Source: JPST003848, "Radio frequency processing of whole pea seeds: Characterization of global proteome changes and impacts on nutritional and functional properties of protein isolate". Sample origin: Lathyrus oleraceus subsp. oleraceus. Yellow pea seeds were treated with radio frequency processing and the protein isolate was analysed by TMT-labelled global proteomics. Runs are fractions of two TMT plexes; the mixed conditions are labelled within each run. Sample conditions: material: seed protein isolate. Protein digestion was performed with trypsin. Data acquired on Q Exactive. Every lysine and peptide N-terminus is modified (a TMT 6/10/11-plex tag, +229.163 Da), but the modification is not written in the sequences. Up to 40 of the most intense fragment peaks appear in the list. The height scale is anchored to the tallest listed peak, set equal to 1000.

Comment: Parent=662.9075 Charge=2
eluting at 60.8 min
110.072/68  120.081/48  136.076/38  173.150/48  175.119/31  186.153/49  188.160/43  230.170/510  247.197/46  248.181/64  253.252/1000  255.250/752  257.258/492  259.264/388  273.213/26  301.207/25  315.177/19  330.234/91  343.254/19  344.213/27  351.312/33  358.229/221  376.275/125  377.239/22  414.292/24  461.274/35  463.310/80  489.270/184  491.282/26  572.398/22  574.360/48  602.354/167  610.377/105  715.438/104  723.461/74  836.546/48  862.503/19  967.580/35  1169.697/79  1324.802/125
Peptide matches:
#1 QMLLFSK | 99%
Modifications: only the fixed ones
Cleavages seen: 6 of 6
Species: Pisum sativum
Marked peaks: 120.081 is imm(F), 230.170 is cleaved tag, 330.234 is a1, 358.229 is b1, 376.275 is y1, 461.274 is a2, 463.310 is y2, 489.270 is b2, 574.360 is a3, 602.354 is b3, 610.377 is y3, 715.438 is b4, 723.461 is y4, 836.546 is y5, 862.503 is b5, 967.580 is y6, 1324.802 is parent